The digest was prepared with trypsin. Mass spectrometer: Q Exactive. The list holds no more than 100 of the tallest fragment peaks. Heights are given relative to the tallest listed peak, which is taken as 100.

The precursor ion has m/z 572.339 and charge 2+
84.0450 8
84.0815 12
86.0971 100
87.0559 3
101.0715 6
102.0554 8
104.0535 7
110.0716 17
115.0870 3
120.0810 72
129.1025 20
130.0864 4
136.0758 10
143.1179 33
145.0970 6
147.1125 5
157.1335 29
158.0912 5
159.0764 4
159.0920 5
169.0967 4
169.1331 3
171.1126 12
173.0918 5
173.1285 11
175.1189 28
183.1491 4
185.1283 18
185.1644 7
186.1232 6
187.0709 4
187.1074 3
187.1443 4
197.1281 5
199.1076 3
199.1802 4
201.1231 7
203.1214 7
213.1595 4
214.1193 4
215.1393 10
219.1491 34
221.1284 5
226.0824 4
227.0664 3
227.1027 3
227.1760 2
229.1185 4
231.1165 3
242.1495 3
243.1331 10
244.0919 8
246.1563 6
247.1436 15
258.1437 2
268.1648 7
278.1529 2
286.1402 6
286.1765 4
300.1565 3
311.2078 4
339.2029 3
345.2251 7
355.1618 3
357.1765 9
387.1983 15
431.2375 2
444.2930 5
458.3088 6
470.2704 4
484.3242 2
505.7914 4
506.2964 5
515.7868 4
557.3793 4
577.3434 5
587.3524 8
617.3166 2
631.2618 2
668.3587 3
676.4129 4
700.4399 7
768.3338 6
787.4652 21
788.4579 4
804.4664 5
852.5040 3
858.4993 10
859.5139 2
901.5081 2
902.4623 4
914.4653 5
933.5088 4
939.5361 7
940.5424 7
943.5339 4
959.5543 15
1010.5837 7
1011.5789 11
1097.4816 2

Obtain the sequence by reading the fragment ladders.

The precursor at m/z 572.339 with charge 2+ has a neutral mass of 1142.663 Da.

Stepping through the y ions from the C-terminus, beginning from water plus a proton (19.018):
y1 175.1189: +156.1011 = R
y2 246.1563: +71.0374 = A
y3 345.2251: +99.0688 = V
y4 458.3088: +113.0837 = L/I
y5 587.3524: +129.0436 = E
y6 700.4399: +113.0875 = L/I
y7 787.4652: +87.0253 = S
y8 858.4993: +71.0341 = A
y9 959.5543: +101.0550 = T
MH+ exceeds the last y ion by 184.12, corresponding to possibly A + L/I

b ions: N-terminus first, starting mass one proton (1.007):
b2 185.1283: +184.1210 = possibly A + L/I
b3 286.1765: +101.0482 = T

These steps get as far as {184.1210}TASLELVAR, leaving the gaps open. Any L could be I.

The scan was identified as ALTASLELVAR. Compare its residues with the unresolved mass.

184.1210: AL, 184.121 by calculation
Calculated mass 1142.666 Da; observed 1142.663 Da.

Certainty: 99%
Fragment assignments: immonium E-H2O = 84.05; immonium L/I = 86.10; immonium E = 102.06; a(2) = 157.13; y(1)-NH3 = 158.09; y(1) = 175.12; b(2) = 185.13; y(2) = 246.16; b(3)-H2O = 268.16; b(3) = 286.18; b(4)-H2O = 339.20; y(3) = 345.23; y(4) = 458.31; y(5) = 587.35; b(7)-H2O = 668.36; y(6) = 700.44; y(7) = 787.47; y(8) = 858.50; y(9) = 959.55
Another precursor seems to contribute: FVLENVASGTHIVVAR (3+, m/z 571.32): b(2) = 247.14; y(4) = 444.29; y(5) = 557.38; y(8) = 852.50; y(9) = 939.54